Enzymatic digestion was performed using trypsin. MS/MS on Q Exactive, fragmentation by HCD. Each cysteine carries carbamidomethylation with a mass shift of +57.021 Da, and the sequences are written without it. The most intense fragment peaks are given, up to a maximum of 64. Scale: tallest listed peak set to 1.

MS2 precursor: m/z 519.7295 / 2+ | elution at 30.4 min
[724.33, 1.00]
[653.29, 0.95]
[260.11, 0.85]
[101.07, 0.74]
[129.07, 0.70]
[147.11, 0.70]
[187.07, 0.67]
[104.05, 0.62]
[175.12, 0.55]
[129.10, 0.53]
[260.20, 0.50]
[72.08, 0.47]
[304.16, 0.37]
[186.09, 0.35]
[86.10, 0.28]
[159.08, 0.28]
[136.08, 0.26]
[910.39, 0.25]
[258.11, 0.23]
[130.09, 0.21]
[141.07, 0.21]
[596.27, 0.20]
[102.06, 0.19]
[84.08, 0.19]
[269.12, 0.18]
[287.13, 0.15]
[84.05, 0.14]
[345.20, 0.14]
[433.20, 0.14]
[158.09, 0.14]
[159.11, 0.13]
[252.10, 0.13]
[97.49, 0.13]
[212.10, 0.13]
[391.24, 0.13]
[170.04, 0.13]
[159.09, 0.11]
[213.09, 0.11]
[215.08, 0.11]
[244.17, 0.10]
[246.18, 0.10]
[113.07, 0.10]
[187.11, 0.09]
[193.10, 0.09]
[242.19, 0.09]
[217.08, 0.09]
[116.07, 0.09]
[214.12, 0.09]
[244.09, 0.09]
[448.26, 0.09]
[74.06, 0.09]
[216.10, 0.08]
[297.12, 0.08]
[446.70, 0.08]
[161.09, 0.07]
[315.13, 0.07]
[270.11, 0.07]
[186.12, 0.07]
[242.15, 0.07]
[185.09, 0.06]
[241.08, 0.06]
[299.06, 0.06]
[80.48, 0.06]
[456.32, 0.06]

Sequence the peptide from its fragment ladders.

The neutral mass calculated from the precursor m/z 519.7295 and charge 2+ is 1037.444 Da.

y series from the C-terminal end, starting value H2O + H+ (19.018):
y1 175.12: +156.10 = R
y2 304.16: +129.04 = E
y3 433.20: +129.04 = E
y4 596.27: +163.07 = Y
y5 653.29: +57.02 = G
y6 724.33: +71.04 = A
y? 910.39: +186.06 = maybe W, or A + D, or E + G; order not shown
The last y ion falls 128.06 short of MH+, which corresponds to maybe Q, or A + G; order not shown

b series from the N-terminal end, starting value H+ (1.007):
b? 129.07: +128.06 = maybe Q, or A + G; order not shown
b? 186.09: +57.02 = G
b? 315.13: +129.04 = E

Result: {128.06}GEAGYEER, incomplete where a mass is shown.

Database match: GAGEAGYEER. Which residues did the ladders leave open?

128.06 = GA (calculated 128.059)
Calculated mass 1037.441 Da; observed 1037.444 Da.

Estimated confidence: 99%
What each peak is:
* 84.05 = imm. E-H2O
* 101.07 = a2
* 102.06 = imm. E
* 129.07 = b2
* 136.08 = imm. Y
* 158.09 = a3
* 175.12 = y1
* 186.09 = b3
* 258.11 = int. AGE
* 287.13 = y2-NH3
* 297.12 = b4-H2O
* 304.16 = y2
* 315.13 = b4
* 433.20 = y3
* 446.70 = y8-H2O++
* 596.27 = y4
* 653.29 = y5
* 724.33 = y6
* 910.39 = y8